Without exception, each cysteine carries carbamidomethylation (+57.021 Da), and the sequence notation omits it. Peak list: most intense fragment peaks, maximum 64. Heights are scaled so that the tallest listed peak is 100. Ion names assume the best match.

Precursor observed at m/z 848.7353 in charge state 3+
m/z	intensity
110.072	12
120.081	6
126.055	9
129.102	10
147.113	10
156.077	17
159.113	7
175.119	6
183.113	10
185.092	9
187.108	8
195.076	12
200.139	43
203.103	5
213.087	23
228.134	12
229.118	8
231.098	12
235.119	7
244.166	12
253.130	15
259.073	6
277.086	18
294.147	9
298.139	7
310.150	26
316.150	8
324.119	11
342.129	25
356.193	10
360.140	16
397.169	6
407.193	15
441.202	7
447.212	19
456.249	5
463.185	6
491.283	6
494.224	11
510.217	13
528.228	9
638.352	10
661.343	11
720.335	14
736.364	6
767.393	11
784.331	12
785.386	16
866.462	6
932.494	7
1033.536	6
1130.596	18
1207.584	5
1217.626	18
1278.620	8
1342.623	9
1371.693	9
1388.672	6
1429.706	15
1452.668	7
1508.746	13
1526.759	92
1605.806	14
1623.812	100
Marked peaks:
mz,ion
156.077,y1 +H
253.130,y2 +P
310.150,y3 +G
447.212,y4 +H
661.343,y6 +TL
932.494,y9 +GTI
1033.536,y10 +T
1130.596,y11 +P
1217.626,y12 +S
1429.706,y14 +PD
1526.759,y15 +P
1623.812,y16 +P
231.098,b2 +ET
360.140,b3 +E
235.119,y2-H2O
1508.746,y15-H2O
1605.806,y16-H2O
213.087,b2-H2O
342.129,b3-H2O
441.202,b4-H2O
528.228,b5-H2O
203.103,a2
159.113,internal VS-CO
185.092,internal SP
187.108,internal VS
229.118,internal EV
259.073,internal EM(ox)-H2O
277.086,internal EM(ox)
298.139,internal EVS-H2O
316.150,internal EVS
397.169,internal PPDS
407.193,internal PPPD
463.185,internal SVEM(ox)
494.224,internal PPPDS
110.072,imm. H
Peptide call: ETEVSVEM(ox)PPPDSPTGTITLHGPH (0.99)
PTMs: oxidation on M8; Elemental formula: C109H170N28O40S; Theoretical neutral mass: 2543.1850 Da; Precursor error: -0.4 ppm; Bonds covered: 14 of 23; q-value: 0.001; Precursor neutral mass: 2543.184 Da; Specificity: one end was not made by the enzyme; Stretches of unproven order: E1-T2, V4-M8, P11-D12, G16-I18, T19-L20

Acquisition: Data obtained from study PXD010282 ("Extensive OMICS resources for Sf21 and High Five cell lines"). Species in the dataset: Spodoptera frugiperda and Trichoplusia ni. Recorded for this sample: strain: Sf21; material: cells; extract: tryptic peptides, high pH reversed-phase prefractionated; method: MaxQuant Andromeda peak list, HCD FTMS. Proteins were cut into peptides with trypsin. Peaks come from MaxQuant's processed lists, in which most multiply charged fragments are given as 1+.